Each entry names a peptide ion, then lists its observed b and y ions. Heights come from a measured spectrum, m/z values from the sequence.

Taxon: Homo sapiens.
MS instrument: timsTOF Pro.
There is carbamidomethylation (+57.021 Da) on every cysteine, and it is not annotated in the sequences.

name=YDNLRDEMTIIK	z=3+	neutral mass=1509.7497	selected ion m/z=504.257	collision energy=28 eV
MZ           rel_int      Annotation
260.197      999          y2
616.837      991          y10(2+)
373.281      881          y3
605.369      789          y5
674.350      772          y11(2+)
777.353      772          b6
662.326      537          b5
1138.483     512          b9
906.395      395          b7
474.329      344          y4

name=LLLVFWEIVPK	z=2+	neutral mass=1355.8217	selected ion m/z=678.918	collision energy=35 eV
MZ           rel_int      Annotation
1243.745     999          y10
439.328      868          b4
1014.602     868          b8
771.440      777          y6
1017.577     706          y8
343.234      696          y3
1130.661     696          y9
918.508      616          y7
340.259      575          b3
901.518      504          b7

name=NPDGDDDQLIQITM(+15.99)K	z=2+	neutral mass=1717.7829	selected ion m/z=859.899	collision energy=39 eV
MZ           rel_int      Annotation
395.196      999          y3
1324.602     892          b12
749.423      825          y6
294.148      798          y2
862.507      798          y7
970.375      650          b9
508.280      630          y4
1335.646     623          y11
327.130      583          b3
857.291      543          b8
1083.459     483          b10
1105.592     483          y9
614.205      422          b6
729.232      369          b7
990.565      349          y8
636.339      322          y5
384.151      288          b4
1211.517     201          b11

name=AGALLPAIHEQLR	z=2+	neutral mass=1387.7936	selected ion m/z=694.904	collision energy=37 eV
MZ           rel_int      Annotation
963.537      999          y8
313.187      531          b4
795.447      509          y6
416.262      434          y3
545.304      342          y4
682.363      280          y5
866.484      264          y7
426.271      220          b5
1076.621     116          y9

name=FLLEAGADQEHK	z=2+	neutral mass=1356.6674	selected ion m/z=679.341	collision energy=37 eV
MZ           rel_int      Annotation
855.396      999          y8
1097.522     783          y10
984.438      562          y9
284.172      519          y2
261.160      509          b2
784.358      504          y7
1074.510     500          b10
656.300      480          y5
541.273      389          y4
1210.606     312          y11
727.337      279          y6
503.286      240          b4

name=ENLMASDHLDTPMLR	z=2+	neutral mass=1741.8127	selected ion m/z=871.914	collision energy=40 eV
MZ           rel_int      Annotation
1011.456     999          b9
646.286      725          b6
1184.573     621          y10
357.177      518          b3
732.371      407          y6
845.455      400          y7
1255.610     311          y11
1126.483     163          b10
516.296      74           y4

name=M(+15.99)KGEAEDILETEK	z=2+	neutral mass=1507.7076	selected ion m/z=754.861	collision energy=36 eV
MZ           rel_int      Annotation
462.202      999          b4
662.281      755          b6
847.441      740          y7
890.392      726          b8
506.246      683          y4
732.414      668          y6
377.203      654          y3
619.330      582          y5
1047.521     582          y9
333.159      525          b3
1361.679     489          y12
976.483      431          y8
1233.584     374          y11
1233.567     352          b11
1362.609     93           b12

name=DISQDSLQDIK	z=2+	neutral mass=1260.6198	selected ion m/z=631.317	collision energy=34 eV
MZ           rel_int      Annotation
616.366      999          y5
1033.516     874          y9
703.398      775          y6
818.425      603          y7
503.282      520          y4
375.224      453          y3
316.150      317          b3
559.236      291          b5
946.484      255          y8
887.411      229          b8
759.352      172          b7

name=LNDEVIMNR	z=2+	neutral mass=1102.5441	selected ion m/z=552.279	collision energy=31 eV
MZ           rel_int      Annotation
876.424      999          y7
533.286      831          y4
420.202      685          y3
632.355      643          y5
289.162      531          y2
684.356      524          b6
990.467      517          y8
761.397      335          y6

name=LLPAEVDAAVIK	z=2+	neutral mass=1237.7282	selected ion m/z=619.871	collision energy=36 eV
MZ           rel_int      Annotation
260.197      999          y2
915.515      860          y9
359.265      654          y3
715.435      478          y7
1012.567     460          y10
501.340      454          y5
616.366      394          y6
844.477      339          y8

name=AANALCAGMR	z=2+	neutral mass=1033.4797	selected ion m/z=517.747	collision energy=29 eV
MZ           rel_int      Annotation
594.249      999          y5
707.333      863          y6
778.370      527          y7
892.413      410          y8
434.218      217          y4
306.159      216          y2
328.162      202          b4
363.181      144          y3
601.276      117          b6
257.124      108          b3
441.246      107          b5
860.375      84           b9
963.450      60           y9

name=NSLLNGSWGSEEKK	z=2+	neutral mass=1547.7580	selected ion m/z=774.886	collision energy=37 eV
MZ           rel_int      Annotation
677.346      999          y6
428.250      941          b4
1121.522     884          y10
1007.479     672          y9
950.458      614          y8
533.293      505          y4
542.293      442          b5
315.166      436          b3
1274.565     390          b12
620.325      379          y5
1234.606     362          y11
404.250      333          y3
863.426      310          y7
1145.522     281          b11